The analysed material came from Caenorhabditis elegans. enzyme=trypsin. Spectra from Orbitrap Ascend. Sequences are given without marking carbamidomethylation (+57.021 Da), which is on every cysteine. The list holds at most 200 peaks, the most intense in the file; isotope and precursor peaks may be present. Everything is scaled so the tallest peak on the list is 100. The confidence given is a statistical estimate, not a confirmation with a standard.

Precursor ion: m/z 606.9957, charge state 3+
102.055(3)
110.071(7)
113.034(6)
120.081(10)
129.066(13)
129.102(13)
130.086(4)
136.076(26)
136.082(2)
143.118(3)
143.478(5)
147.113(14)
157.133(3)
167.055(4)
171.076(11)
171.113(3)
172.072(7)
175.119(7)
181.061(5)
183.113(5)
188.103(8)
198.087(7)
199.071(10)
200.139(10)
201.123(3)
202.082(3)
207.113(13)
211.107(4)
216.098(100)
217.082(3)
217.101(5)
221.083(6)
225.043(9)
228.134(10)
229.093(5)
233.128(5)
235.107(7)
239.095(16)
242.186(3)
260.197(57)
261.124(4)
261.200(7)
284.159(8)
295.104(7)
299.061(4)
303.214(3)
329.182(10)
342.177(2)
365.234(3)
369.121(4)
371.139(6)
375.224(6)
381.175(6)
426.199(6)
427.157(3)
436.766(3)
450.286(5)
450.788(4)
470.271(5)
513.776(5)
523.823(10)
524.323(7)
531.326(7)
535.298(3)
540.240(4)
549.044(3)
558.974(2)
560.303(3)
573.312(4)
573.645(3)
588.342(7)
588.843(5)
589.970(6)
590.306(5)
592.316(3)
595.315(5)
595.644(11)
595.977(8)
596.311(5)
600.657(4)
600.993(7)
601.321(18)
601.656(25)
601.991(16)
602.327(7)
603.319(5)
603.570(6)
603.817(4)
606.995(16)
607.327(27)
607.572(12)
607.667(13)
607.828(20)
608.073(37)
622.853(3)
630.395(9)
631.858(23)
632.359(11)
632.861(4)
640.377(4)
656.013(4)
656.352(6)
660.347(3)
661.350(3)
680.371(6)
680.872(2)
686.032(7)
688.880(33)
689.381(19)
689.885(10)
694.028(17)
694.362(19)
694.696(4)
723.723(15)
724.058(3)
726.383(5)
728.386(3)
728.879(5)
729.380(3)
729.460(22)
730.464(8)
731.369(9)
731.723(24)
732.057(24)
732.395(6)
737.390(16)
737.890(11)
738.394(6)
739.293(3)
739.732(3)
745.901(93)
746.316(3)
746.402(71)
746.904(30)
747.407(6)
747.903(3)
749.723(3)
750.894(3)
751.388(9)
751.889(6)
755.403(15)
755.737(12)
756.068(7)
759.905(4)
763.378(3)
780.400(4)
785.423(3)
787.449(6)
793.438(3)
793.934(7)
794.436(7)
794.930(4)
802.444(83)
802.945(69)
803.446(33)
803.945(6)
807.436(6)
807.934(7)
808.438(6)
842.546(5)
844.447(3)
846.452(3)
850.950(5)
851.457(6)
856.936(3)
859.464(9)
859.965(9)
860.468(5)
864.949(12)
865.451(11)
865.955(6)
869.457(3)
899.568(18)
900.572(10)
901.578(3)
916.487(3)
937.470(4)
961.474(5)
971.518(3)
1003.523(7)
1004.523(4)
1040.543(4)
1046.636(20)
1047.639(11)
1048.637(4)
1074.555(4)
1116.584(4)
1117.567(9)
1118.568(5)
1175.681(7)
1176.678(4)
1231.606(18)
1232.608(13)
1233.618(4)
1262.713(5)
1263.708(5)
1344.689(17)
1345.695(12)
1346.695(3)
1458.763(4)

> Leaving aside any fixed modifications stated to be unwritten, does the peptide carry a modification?
No, there is none to report.

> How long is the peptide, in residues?
Residues: 16.

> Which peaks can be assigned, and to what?
147.113 y_1 | 260.197 y_2 | 375.224 y_3 | 531.326 y_4 | 630.395 y_5 | 729.460 y_6 | 365.234 y_6^2+ | 842.546 y_7 | 899.568 y_8 | 450.286 y_8^2+ | 1046.636 y_9 | 523.823 y_9^2+ | 1175.681 y_10 | 588.342 y_10^2+ | 1262.713 y_11 | 631.858 y_11^2+ | 688.880 y_12^2+ | 745.901 y_13^2+ | 802.444 y_14^2+ | 535.298 y_14^3+ | 859.464 y_15^2+ | 573.312 y_15^3+ | 216.098 b_2 | 329.182 b_3 | 780.400 b_14^2+ | 129.102 y_1-H2O | 130.086 y_1-NH3 | 242.186 y_2-H2O | 622.853 y_11-H2O^2+ | 680.371 y_12-NH3^2+ | 737.390 y_13-NH3^2+ | 793.438 y_14-H2O^2+ | 793.934 y_14-NH3^2+ | 850.950 y_15-NH3^2+ | 198.087 b_2-H2O | 199.071 b_2-NH3 | 426.199 b_4-NH3 | 540.240 b_5-NH3 | 188.103 a_2 | 600.993 parent-H2O^3+ | 601.321 parent-NH3^3+ | 606.995 parent^3+ | 143.118 internal-GI-CO | 171.113 internal-GI | 200.139 internal-NI-CO | 202.082 internal-NS | 217.082 internal-SE | 228.134 internal-NI | 229.093 internal-NN | 342.177 internal-NIN | 470.271 internal-VVRD | 102.055 Imm-E | 120.081 Imm-F | 217.101 b_2 13C | 261.200 y_2 13C | 450.788 y_8^2+ 13C | 524.323 y_9^2+ 13C | 573.645 y_15^3+ 13C | 588.843 y_10^2+ 13C | 601.656 parent-NH3^3+ 13C | 601.991 parent-NH3^3+ 13C2 | 602.327 parent-NH3^3+ 13C3 | 607.327 parent^3+ 13C | 607.667 parent^3+ 13C2 | 632.359 y_11^2+ 13C | 632.861 y_11^2+ 13C2 | 680.872 y_12-NH3^2+ 13C | 689.381 y_12^2+ 13C | 689.885 y_12^2+ 13C2 | 730.464 y_6 13C | 737.890 y_13-NH3^2+ 13C | 738.394 y_13-NH3^2+ 13C2 | 746.402 y_13^2+ 13C | 746.904 y_13^2+ 13C2 | 747.407 y_13^2+ 13C3 | 794.436 y_14-NH3^2+ 13C | 794.930 y_14-NH3^2+ 13C2 | 802.945 y_14^2+ 13C | 803.446 y_14^2+ 13C2 | 803.945 y_14^2+ 13C3 | 851.457 y_15-NH3^2+ 13C | 859.965 y_15^2+ 13C | 860.468 y_15^2+ 13C2 | 900.572 y_8 13C | 901.578 y_8 13C2 | 1047.639 y_9 13C | 1048.637 y_9 13C2 | 1176.678 y_10 13C | 1263.708 y_11 13C

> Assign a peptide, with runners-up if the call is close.
TNINNSEFGIVVRDLK (near certain, 99%)